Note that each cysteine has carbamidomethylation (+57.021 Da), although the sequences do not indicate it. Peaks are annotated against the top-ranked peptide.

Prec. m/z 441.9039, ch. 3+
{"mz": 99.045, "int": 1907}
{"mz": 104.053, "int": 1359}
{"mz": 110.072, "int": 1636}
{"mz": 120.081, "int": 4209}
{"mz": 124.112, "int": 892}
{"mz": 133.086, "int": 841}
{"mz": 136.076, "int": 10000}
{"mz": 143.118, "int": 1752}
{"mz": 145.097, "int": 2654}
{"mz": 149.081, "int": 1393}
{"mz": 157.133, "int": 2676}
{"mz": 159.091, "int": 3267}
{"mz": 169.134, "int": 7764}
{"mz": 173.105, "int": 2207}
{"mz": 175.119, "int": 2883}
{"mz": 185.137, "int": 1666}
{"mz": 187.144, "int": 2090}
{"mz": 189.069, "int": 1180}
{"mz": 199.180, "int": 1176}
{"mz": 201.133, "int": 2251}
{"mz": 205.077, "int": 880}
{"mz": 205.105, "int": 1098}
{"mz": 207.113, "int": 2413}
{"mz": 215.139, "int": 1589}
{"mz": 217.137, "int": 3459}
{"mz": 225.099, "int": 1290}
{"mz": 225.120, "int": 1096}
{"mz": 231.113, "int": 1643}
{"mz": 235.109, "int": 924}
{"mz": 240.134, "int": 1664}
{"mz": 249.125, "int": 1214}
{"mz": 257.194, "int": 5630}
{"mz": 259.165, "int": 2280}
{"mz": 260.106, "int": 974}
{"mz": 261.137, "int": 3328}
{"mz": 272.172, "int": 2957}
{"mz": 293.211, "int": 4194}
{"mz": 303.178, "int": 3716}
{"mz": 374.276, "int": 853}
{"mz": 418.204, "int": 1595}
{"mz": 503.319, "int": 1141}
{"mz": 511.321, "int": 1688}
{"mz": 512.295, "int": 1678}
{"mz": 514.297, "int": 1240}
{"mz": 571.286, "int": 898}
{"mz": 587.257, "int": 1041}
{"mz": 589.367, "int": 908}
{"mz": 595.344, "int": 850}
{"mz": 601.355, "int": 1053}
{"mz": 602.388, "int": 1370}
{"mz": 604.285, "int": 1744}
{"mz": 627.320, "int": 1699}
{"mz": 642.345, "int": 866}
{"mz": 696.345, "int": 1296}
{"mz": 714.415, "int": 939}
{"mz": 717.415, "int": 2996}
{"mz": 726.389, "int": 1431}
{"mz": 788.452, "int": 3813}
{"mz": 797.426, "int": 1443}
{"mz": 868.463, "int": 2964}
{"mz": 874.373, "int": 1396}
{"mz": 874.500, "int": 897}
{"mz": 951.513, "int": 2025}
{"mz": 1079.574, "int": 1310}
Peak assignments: 374.276 = y3; 503.319 = y4; 602.388 = y5; 717.415 = y6; 788.452 = y7; 951.513 = y8; 1079.574 = y10; 217.137 = a2; 260.106 = int. MGA; 104.053 = M immonium; 136.076 = Y immonium
First choice: LMGAYADVEKVK - 0.99
Modifications: none
Calculated mass: 1322.6904 Da
Share of listed intensity explained: 22%
Bond coverage: 7 of 11
Protein match: Large ribosomal subunit protein uL4 C-terminal domain-containing protein (LOC112273350, A9S181)
Position in protein: 176-187
Measured neutral mass: 1322.690 Da
Order taken from the database: L1-M2, G3-A4, K10-K12

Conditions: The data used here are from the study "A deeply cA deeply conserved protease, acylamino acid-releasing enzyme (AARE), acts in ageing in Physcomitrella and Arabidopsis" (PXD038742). Protonema extracts; anti-GFP (GFP-Trap) immunoprecipitation of Citrine-tagged AARE; SDS-PAGE band excision or on-bead trypsin digestion, C18 StageTips; nanoLC-MS/MS on Orbitrap Q Exactive Plus; Mascot and MaxQuant label-free quantification. Experimental condition: organism: Physcomitrella patens. Proteolysis was carried out with trypsin.